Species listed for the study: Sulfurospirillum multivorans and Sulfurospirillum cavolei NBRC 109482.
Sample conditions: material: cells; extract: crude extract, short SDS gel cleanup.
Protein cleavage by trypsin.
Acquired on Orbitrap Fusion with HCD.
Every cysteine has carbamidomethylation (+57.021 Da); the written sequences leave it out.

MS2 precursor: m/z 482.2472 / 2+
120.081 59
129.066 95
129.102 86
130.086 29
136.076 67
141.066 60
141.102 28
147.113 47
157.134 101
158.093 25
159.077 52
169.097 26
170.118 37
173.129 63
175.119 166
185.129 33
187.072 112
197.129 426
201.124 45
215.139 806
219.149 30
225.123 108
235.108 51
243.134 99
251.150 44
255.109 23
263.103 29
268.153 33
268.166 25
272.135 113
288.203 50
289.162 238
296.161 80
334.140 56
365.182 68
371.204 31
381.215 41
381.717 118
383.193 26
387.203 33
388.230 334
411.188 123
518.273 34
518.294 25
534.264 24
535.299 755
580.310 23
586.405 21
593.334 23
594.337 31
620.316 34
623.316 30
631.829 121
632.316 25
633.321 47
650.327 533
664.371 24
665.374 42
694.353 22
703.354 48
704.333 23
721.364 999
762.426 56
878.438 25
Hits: {"ELADFVNR": 0.50, "EIADFVNR": 0.50}
I/L variants: identical fragment masses.
Precursor neutral mass: 962.480 Da
Peak annotations (best match):
175.119 → y(1) +R
289.162 → y(2) +N
388.230 → y(3) +V
535.299 → y(4) +F
268.153 → y(4)²⁺
650.327 → y(5) +D
721.364 → y(6) +A
243.134 → b(2) +EL
158.093 → y(1)-NH3
272.135 → y(2)-NH3
371.204 → y(3)-NH3
518.273 → y(4)-NH3
632.316 → y(5)-H2O
703.354 → y(6)-H2O
704.333 → y(6)-NH3
225.123 → b(2)-H2O
296.161 → b(3)-H2O
411.188 → b(4)-H2O
215.139 → a(2)
157.134 → internal LA-CO
159.077 → internal AD-CO
185.129 → internal LA
187.072 → internal AD
235.108 → internal DF-CO
263.103 → internal DF
334.140 → internal ADF
120.081 → imm F